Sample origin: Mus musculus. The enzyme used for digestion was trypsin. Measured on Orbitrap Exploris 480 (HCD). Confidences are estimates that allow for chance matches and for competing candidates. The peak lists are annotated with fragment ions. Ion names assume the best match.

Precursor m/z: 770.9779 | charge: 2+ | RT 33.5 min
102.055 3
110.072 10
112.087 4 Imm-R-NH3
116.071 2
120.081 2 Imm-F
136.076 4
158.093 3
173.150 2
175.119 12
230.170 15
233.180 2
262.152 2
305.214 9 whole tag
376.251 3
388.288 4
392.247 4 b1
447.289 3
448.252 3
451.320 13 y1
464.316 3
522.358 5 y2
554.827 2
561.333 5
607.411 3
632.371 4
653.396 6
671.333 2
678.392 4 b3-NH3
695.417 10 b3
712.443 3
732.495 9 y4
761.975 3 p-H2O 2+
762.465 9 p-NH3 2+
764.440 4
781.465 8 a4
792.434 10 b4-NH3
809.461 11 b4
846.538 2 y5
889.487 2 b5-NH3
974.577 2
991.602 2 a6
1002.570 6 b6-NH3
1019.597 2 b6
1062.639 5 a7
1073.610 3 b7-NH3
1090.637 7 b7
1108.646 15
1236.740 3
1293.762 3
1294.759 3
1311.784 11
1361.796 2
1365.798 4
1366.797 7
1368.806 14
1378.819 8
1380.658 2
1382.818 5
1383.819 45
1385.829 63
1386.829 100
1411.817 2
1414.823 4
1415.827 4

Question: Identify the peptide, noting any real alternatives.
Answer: [TMTpro]-SFRNPLAK[TMTpro]
Match confidence: very high

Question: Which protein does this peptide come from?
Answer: Alpha-enolase (Eno1, P17182), residues 427 to 434.

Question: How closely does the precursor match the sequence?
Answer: The theoretical m/z is 770.9764, which gives an error of +1.9 ppm.

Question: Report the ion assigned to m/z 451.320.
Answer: Peak at m/z 451.320, assigned y1: the last residue (K), charge 1+.